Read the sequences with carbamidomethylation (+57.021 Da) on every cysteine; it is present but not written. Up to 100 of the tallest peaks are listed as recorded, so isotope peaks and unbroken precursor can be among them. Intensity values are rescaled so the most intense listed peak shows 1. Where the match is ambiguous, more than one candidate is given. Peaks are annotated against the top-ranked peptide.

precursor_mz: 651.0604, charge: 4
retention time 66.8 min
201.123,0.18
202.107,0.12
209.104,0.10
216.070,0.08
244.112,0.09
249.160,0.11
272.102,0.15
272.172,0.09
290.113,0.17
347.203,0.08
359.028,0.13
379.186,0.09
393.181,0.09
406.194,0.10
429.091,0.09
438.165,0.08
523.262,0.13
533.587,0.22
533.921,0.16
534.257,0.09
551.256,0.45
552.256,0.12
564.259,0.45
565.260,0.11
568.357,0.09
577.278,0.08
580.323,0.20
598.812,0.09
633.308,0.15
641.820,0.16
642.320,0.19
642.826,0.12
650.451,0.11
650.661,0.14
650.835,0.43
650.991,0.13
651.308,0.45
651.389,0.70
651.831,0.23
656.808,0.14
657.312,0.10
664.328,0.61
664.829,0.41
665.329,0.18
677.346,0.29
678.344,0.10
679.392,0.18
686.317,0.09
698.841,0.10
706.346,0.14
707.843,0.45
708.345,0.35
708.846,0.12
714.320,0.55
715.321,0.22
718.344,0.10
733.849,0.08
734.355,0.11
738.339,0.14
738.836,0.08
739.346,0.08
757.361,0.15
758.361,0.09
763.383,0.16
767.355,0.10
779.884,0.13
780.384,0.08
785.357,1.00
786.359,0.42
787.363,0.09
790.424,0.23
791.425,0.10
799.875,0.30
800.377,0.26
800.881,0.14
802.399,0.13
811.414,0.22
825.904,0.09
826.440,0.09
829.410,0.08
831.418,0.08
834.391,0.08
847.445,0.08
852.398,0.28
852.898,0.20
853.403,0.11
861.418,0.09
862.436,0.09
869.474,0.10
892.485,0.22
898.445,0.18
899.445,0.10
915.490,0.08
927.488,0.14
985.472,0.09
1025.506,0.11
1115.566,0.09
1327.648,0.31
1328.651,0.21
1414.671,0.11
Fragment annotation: {"201.12": "int IS", "209.10": "b2", "272.10": "int SW[+15.9949]-H2O", "290.11": "int SW[+15.9949]", "393.18": "b8++", "406.19": "y4", "438.17": "b5", "523.26": "a6", "551.26": "b6", "552.26": "b6 isotope", "564.26": "y6", "565.26": "y6 isotope", "651.31": "int PDSTHL", "664.33": "y13++", "664.83": "y13++ isotope", "665.33": "y13++ 2nd isotope", "677.35": "y7", "678.34": "y7 isotope", "686.32": "b13++", "698.84": "y14-H2O++", "707.84": "y14++", "708.35": "y14++ isotope", "708.85": "y14++ 2nd isotope", "714.32": "b7", "715.32": "b7 isotope", "757.36": "a8", "758.36": "a8 isotope", "767.36": "b8-H2O", "785.36": "b8", "786.36": "b8 isotope", "787.36": "b8 2nd isotope", "790.42": "y8", "791.43": "y8 isotope", "799.88": "y15-H2O++", "800.38": "y15-H2O++ isotope", "800.88": "y15-H2O++ 2nd isotope", "852.40": "y16++", "852.90": "y16++ isotope", "853.40": "y16++ 2nd isotope", "898.45": "b9", "899.45": "b9 isotope", "927.49": "y9", "985.47": "b10", "1115.57": "y11", "1327.65": "y13", "1328.65": "y13 isotope", "1414.67": "y14"}
Proposed peptide: AHDGGIYAISW[+15.9949]SPDSTHLLSASGDK
Confidence in the match: very likely
Close rivals: none found
Modified residues: oxidation on W11
Elemental formula: C113H169N31O40
Precursor mass error: -0.7 ppm
Matched intensity: 60%
Organism: Mus musculus
Residues the ladder does not order: A1-H2, D3-G5, S15-T16, S20-A21, S22-K25

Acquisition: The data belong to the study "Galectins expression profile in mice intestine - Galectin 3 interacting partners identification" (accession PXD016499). Derived from Mus musculus. Digested with trypsin. Peptide fragmentation: HCD.